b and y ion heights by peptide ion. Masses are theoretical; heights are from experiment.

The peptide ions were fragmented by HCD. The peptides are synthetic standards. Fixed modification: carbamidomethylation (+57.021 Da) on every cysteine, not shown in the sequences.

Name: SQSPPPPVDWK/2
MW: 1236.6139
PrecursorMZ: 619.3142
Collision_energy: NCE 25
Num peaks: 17
147.113 2 y(1)
216.098 74 b(2)
303.130 46 b(3)
333.192 14 y(2)
371.200 2 y(6)++
400.183 2 b(4)
419.727 14 y(7)++
448.219 2 y(3)
468.253 99 y(8)++
497.235 2 b(5)
511.769 34 y(9)++
644.340 2 y(5)
741.393 23 y(6)
838.446 45 y(7)
905.436 2 b(9)
935.499 100 y(8)
1022.531 68 y(9)

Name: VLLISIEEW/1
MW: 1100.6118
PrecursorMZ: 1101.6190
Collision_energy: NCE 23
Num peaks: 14
205.097 3 y(1)
213.160 4 b(2)
326.244 34 b(3)
334.140 8 y(2)
439.328 33 b(4)
463.182 10 y(3)
526.360 46 b(5)
576.266 10 y(4)
639.444 43 b(6)
663.298 38 y(5)
768.487 74 b(7)
776.383 24 y(6)
889.467 21 y(7)
897.529 100 b(8)

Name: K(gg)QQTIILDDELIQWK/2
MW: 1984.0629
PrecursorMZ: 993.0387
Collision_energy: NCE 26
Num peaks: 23
333.192 27 y(2)
371.204 45 b(2)
461.251 31 y(3)
499.262 27 b(3)
574.335 14 y(4)
600.310 17 b(4)
687.419 8 y(5)
713.394 66 b(5)
816.461 13 y(6)
826.478 37 b(6)
826.946 9 b(13)++
919.986 12 b(14)++
931.488 25 y(7)
939.562 19 b(7)
1046.515 34 y(8)
1054.589 10 b(8)
1159.599 78 y(9)
1272.683 100 y(10)
1385.767 27 y(11)
1411.743 9 b(11)
1486.815 30 y(12)
1524.827 20 b(12)
1614.874 27 y(13)